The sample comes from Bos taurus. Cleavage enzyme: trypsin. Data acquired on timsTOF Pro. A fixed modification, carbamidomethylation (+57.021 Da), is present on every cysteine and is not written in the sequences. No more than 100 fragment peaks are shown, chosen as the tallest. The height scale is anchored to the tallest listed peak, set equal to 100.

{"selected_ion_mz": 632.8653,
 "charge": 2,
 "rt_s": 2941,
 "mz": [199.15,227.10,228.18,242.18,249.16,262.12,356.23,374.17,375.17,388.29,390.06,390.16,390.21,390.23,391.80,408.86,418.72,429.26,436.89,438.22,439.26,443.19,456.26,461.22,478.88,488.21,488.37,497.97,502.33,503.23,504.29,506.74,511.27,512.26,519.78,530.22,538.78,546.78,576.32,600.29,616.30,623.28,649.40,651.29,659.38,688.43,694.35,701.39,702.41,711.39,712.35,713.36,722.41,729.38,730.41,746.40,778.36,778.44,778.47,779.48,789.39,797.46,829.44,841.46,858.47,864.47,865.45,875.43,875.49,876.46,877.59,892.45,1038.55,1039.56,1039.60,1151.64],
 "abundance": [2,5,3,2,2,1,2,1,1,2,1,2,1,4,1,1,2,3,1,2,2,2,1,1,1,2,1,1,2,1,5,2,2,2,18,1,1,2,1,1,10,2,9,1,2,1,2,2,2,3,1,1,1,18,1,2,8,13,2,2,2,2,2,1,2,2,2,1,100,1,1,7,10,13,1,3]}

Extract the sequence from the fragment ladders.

The precursor appears at m/z 632.8653 with charge 2+; its neutral mass is 1263.716 Da.

y series read C-terminus first; origin at water plus a proton (19.018):
y 388.29: +369.27 = residues not identified by this step
y 502.33: +114.04 = N
y 649.40: +147.07 = F
y 778.44: +129.04 = E
y 875.49: +97.05 = P
y 1038.55: +163.06 = Y
y 1151.64: +113.09 = L/I
End of the y ladder to MH+: 113.08 = L/I

These singly charged ions give only part of the sequence: LLYPEFN<gap 369.27>. Any L could be I.

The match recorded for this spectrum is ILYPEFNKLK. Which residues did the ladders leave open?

Gap 369.27 -> KLK (369.274)
Peptide mass: 1263.723 Da (calculated).

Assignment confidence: 0.99
Ion assignments:
- y3, 388.29
- y4, 502.33
- y5, 649.40
- y6, 778.44
- y7, 875.49
- y8, 1038.55
- y8^2+, 519.78
- y9, 1151.64
- y9^2+, 576.32
- b3, 390.23
- y2-H2O, 242.18
- y7-NH3, 858.47
- y8-NH3^2+, 511.27
- int. NKL, 356.23
- int. PEF, 374.17
- int. YPE, 390.16
- int. FNK, 390.21
- int. PEFN, 488.21
- int. PEFNK, 616.30
- int. PEFNKL, 729.38